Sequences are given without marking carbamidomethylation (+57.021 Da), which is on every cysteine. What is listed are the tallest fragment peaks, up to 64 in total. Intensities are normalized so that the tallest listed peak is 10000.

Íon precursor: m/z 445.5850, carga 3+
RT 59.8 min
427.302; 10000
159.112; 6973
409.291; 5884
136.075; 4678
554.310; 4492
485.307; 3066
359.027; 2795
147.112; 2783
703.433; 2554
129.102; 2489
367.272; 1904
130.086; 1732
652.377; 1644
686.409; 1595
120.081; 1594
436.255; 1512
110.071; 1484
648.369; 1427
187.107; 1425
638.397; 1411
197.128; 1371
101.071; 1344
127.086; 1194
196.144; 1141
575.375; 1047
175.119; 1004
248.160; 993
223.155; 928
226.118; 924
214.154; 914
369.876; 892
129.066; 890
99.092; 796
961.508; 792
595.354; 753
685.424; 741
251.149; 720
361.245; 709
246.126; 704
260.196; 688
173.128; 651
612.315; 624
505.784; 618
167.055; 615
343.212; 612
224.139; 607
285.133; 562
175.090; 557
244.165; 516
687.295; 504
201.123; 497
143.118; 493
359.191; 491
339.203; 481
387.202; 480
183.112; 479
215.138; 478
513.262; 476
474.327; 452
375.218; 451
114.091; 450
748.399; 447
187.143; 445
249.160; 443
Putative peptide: AGVPLRVEGPPDK
How sure: 0.90
Mods: none | Molecular formula: C59H99N17O18 | Theoretical neutral mass: 1333.7354 Da | Error: -1.7 ppm | Matched intensity: 18% | Protein: Ganglioside-induced differentiation-associated protein 1 (Gdap1, O88741) | Location: 10-22 | Precursor neutral mass: 1333.733 Da
Fragment ions: a2 = 101.071, b2 = 129.066, y1-H2O = 129.102, y1-NH3 = 130.086, y1 = 147.112, y3 = 359.191, y10^3 = 369.876, y9^2 = 505.784, y5 = 513.262, y10^2 = 554.310

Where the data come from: The origin of the sample is Mus musculus. Sample details: genotype: wild type. The protease here was trypsin. Run on Q Exactive Plus, fragmented with HCD.